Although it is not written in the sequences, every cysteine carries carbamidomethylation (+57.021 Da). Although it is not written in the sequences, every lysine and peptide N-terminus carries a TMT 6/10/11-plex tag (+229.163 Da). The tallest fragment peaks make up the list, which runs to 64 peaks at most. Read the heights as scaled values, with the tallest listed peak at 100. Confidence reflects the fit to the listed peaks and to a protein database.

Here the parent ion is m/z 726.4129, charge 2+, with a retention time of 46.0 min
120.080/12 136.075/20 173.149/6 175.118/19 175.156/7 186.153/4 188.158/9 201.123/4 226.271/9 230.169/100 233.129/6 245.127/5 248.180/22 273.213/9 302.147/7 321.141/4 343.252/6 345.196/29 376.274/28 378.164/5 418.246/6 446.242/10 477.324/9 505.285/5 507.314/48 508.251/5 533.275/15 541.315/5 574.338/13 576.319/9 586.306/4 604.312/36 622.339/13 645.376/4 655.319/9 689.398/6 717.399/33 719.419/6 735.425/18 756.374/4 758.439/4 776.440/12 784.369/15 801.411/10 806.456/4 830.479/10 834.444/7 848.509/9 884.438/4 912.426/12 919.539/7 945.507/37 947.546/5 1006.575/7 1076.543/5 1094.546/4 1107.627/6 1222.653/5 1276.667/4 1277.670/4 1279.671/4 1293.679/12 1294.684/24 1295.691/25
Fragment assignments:
230.169,tag ion
345.196,b1
376.274,y1
418.246,a2
446.242,b2
505.285,a3
507.314,y2
533.275,b3
576.319,a4
586.306,b4-H2O
604.312,b4
622.339,y3
689.398,a5
717.399,b5
735.425,y4
830.479,b6
848.509,y5
919.539,y6
945.507,b7
1006.575,y7
1076.543,b8
1107.627,y8
Plausible peptides:
#1 DTSAILDMK | 99%
Modifications: only the fixed ones | Formula: C57[13C]8H112N12[15N]2O20S | Calculated mass: 1450.8107 Da | Error: +0.4 ppm | Cleavages seen: 8 of 8 | Taxon: Homo sapiens | Measured neutral mass: 1450.811 Da

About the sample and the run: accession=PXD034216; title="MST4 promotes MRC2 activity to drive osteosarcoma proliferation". Species sampled: Homo sapiens. Sample conditions: strain: SaOS-2; material: osteosarcoma cells; tmt mix: MST4 overexpression and empty vector control, three replicates each. Proteins were digested with trypsin. Recorded with HCD fragmentation (instrument: Orbitrap Fusion).